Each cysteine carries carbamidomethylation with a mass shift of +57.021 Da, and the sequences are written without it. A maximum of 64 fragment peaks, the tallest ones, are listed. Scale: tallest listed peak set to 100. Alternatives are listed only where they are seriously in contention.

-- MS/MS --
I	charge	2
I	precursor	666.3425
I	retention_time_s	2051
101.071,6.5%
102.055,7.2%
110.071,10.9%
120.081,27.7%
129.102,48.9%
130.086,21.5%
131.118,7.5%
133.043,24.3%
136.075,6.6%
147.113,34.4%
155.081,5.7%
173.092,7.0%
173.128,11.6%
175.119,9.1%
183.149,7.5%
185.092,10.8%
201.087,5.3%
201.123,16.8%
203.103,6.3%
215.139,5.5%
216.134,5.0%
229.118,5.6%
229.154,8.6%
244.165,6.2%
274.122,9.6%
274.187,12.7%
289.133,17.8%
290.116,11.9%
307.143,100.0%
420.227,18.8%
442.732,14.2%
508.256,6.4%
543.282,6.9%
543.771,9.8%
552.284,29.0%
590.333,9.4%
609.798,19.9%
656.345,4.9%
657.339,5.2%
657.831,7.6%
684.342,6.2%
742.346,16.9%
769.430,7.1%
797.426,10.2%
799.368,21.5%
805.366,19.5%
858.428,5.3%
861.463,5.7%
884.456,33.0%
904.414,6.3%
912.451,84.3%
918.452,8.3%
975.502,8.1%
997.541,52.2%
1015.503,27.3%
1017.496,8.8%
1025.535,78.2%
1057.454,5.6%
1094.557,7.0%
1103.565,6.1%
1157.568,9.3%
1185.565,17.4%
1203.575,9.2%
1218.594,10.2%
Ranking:
  IDQNRDGIICK (0.99)
Modifications: only the fixed ones | Elemental formula: C54H94N18O19S | Monoisotopic mass: 1330.6663 Da | Explained intensity: 71% | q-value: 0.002 | Neutral mass: 1330.670 Da
Identified fragments: Q immonium at 101.071; y1-H2O at 129.102; y1-NH3 at 130.086; C(cam) immonium at 133.043; y1 at 147.113; a2 at 201.123; b2 at 229.118; internal IC at 274.122; y2-H2O at 289.133; y2-NH3 at 290.116; y2 at 307.143; y3 at 420.227; y9-H2O++ at 543.282; y9-NH3++ at 543.771; y9++ at 552.284; y5 at 590.333; y10++ at 609.798; p-H2O++ at 657.339; p-NH3++ at 657.831; b6 at 742.346; b7 at 799.368; y7 at 861.463; a8 at 884.456; b8 at 912.451; y8 at 975.502; a9 at 997.541; b9 at 1025.535; y9 at 1103.565; a10 at 1157.568; b10 at 1185.565; y10 at 1218.594

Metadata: The material is from Homo sapiens. Experimental condition: material: right atrium biopsy; clinical group: mitral valve regurgitation; fraction: 4. Digestion of the proteins employed trypsin. Fragmentation by HCD; spectra measured on Q Exactive.